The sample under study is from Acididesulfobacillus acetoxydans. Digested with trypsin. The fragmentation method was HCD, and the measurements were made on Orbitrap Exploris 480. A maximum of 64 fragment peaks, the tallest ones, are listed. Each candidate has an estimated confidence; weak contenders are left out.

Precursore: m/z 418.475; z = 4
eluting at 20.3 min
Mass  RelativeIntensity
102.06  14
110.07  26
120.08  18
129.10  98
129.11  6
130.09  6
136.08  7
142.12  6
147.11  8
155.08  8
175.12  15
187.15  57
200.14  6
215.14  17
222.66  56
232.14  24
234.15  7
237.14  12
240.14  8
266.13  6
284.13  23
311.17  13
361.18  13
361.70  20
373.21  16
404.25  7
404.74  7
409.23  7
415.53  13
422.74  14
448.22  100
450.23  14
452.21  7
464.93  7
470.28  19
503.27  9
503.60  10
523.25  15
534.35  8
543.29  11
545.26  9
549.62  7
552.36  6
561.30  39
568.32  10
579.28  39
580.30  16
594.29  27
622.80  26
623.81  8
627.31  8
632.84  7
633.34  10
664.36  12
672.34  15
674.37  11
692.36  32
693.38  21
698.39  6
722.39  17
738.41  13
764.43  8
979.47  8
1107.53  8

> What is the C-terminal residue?
Lysine, i.e. K.

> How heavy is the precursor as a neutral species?
The neutral mass is 1669.871 Da, from (m/z − 1.00728) × 4.

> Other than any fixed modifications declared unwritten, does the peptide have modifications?
None to report.

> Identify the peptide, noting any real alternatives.
- ITIVHQFDHFQASK	99%

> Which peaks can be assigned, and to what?
mz,ion
147.11,y1 +K
234.15,y2 +S
979.47,y8
1107.53,y9 +Q
622.80,y10++ +H
415.53,y10+++
672.34,y11++ +V
215.14,b2 +IT
129.10,y1-H2O
130.09,y1-NH3
545.26,y9-H2O++
187.15,a2
110.07,immonium H
120.08,immonium F
Probable second peptide in the scan: KSSFELLSEGR (3+), giving y1 175.12, y2 232.14, y3 361.18, y4 448.22, y5 561.30, b5 579.28, b6 692.36